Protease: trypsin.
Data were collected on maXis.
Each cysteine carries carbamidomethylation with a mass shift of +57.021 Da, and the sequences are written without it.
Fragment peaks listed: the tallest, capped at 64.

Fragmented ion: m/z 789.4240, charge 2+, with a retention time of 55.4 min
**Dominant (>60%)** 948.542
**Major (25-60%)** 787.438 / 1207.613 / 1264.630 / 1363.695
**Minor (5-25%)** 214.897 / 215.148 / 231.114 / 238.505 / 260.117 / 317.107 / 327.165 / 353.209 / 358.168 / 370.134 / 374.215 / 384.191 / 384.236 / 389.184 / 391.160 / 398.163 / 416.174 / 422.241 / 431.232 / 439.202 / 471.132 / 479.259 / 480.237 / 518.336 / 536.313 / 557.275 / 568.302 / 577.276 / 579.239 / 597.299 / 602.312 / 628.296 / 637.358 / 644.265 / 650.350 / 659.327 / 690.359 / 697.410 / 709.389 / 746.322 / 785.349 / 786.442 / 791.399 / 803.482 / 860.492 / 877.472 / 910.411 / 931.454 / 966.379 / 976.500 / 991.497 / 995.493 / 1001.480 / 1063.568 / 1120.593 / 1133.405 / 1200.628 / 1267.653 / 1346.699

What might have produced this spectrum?
LTVGSGDPTLTFELK (confidence 99%)

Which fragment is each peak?
y8+ (948.542), y12+ (1264.630), y13+ (1363.695), y11+ (1207.613), y10+ (1120.593), y4+ (536.313), y5+ (637.358), y9+ (1063.568), int(GSGD) (317.107), y13-NH3+ (1346.699)